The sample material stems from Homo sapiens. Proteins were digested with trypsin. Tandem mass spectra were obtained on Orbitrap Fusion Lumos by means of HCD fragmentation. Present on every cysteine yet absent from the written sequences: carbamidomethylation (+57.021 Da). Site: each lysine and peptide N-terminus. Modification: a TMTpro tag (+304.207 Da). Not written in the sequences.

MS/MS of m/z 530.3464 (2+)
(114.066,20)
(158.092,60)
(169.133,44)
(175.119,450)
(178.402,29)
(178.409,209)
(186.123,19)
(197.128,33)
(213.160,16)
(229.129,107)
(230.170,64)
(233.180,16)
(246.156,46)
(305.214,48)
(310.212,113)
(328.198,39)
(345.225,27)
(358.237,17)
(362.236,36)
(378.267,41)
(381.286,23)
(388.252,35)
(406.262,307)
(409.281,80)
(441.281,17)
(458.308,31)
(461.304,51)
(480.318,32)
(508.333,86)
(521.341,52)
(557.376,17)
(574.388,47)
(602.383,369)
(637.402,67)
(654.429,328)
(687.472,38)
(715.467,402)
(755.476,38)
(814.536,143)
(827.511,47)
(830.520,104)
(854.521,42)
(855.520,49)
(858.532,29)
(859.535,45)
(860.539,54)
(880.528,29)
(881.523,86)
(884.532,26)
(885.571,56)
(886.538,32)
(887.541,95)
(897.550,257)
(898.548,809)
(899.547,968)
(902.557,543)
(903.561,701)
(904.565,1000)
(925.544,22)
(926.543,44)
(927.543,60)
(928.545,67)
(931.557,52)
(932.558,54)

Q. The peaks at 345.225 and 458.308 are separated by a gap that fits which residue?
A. Observed 113.083, residue mass 113.084, matched to leucine or isoleucine (L/I).

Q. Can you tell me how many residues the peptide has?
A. It has 7 residues.

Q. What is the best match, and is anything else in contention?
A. TPVLVAR
Estimated confidence: 99%
Competing matches: -

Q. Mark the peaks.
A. y1-NH3 at 158.092, y1 at 175.119, y2-NH3 at 229.129, y2 at 246.156, intact tag at 305.214, int. PVL at 310.212, y3-NH3 at 328.198, y3 at 345.225, a1 at 378.267, b1 at 406.262, int. PVLV at 409.281, y4-NH3 at 441.281, y4 at 458.308, int. PVLVA at 480.318, prec-H2O++ at 521.341, y5 at 557.376, a3 at 574.388, b3 at 602.383, y6-NH3 at 637.402, y6 at 654.429, a4 at 687.472, b4 at 715.467, b5 at 814.536, b6 at 885.571

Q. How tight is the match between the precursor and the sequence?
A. Taking 530.3459 as the calculated m/z, the error equals +0.9 ppm.

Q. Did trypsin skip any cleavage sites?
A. There are none.